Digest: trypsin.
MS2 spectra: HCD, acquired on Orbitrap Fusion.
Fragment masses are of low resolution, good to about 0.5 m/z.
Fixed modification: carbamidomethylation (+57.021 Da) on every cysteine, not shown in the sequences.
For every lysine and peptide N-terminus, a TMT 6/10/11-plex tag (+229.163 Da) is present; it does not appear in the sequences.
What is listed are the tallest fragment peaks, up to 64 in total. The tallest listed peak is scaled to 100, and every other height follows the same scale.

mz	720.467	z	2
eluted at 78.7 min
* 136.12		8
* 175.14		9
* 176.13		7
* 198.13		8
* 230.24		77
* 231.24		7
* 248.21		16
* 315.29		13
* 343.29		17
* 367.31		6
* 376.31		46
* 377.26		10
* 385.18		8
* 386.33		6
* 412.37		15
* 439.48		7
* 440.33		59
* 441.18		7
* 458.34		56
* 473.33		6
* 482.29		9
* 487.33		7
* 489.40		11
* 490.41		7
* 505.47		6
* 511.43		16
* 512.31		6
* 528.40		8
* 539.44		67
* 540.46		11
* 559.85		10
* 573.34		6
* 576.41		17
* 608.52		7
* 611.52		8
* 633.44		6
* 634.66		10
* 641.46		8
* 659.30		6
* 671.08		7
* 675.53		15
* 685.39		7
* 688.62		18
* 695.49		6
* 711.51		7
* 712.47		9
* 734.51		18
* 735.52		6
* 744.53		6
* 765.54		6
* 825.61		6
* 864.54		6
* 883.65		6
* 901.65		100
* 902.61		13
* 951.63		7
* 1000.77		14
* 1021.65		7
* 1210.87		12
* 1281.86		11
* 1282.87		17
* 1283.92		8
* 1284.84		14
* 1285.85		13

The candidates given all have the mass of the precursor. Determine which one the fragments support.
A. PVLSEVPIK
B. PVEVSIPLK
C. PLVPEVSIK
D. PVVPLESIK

Answer: C, PLVPEVSIK.

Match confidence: 0.99
Peak assignments: {"376.31": "y1", "377.26": "y1 isotope", "412.37": "a2", "440.33": "b2", "441.18": "b2 isotope", "489.40": "y2", "511.43": "a3", "539.44": "b3", "540.46": "b3 isotope", "576.41": "y3", "608.52": "a4", "675.53": "y4", "711.51": "precursor-18^2", "765.54": "b5", "864.54": "b6", "883.65": "y6-18", "901.65": "y6", "902.61": "y6 isotope", "951.63": "b7", "1000.77": "y7"}